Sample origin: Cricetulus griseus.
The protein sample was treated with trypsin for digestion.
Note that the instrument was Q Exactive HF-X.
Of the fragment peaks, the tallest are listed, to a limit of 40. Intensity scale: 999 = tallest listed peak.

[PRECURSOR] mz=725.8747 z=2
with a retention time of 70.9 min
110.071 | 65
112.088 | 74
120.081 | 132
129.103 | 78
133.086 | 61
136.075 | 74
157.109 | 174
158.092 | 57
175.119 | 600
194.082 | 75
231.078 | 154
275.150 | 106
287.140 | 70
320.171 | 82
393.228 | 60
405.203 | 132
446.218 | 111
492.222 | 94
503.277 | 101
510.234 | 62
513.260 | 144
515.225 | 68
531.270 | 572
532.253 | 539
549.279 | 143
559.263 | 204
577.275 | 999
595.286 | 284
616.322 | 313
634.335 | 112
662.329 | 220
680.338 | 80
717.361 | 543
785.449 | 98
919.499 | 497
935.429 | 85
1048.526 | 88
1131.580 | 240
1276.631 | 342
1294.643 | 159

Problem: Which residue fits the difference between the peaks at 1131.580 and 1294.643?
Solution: gap=163.063; residue=tyrosine (Y); residue mass=163.063

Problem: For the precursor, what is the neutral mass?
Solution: From (m/z − 1.00728) × 2 we get 1449.735 Da.

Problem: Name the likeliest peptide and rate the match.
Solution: RYPDFQQLLN[+0.9840]R
Estimated confidence: 0.98

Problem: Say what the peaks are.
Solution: immonium R-NH3 at 112.09, immonium F at 120.08, immonium Y at 136.08, y1-H2O at 157.11, y1-NH3 at 158.09, y1 at 175.12, b2 at 320.17, b4-NH3 at 515.23, b4 at 532.25, prec-NH3^2 at 717.36, y7 at 919.50, b7 at 935.43, b8 at 1048.53, y9 at 1131.58, b10 at 1276.63, y10 at 1294.64